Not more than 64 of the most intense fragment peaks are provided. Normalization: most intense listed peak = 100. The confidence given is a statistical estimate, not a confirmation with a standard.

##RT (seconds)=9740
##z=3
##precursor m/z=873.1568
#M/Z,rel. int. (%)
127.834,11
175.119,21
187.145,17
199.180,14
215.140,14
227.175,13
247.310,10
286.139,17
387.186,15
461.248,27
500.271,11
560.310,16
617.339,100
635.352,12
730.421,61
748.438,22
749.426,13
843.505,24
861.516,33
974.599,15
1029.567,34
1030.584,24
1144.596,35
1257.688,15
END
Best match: PVHTVTLLLGDTLIDGEILGVQSAR
How sure: near certain
Monoisotopic mass: 2616.4487 Da; Explained intensity: 88%; Cleavages seen: 13 of 24; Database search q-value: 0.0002; Organism: Proteus mirabilis; Precursor neutral mass: 2616.449 Da
Identified fragments: 175.119: y1; 187.145: internal TL-CO; 199.180: internal LL-CO; 215.140: internal TL; 227.175: internal LL; 286.139: internal LGD; 387.186: internal LGDT; 461.248: y4; 560.310: y5; 617.339: y6; 635.352: b6; 730.421: y7; 748.438: b7; 843.505: y8; 861.516: b8; 974.599: b9; 1029.567: y10; 1144.596: y11; 1257.688: y12

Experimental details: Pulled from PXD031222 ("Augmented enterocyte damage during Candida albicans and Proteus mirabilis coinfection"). The study's record names Candida albicans and Proteus mirabilis HI4320. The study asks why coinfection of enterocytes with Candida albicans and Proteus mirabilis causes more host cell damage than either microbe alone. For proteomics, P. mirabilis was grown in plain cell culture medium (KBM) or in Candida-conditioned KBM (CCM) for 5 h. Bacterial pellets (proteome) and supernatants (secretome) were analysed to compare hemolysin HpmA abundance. The sample: strain: HI4320; medium: KBM cell culture medium; treatment: none (unconditioned medium); time: 5 h. enzyme=trypsin. Acquisition instrument: Q Exactive HF.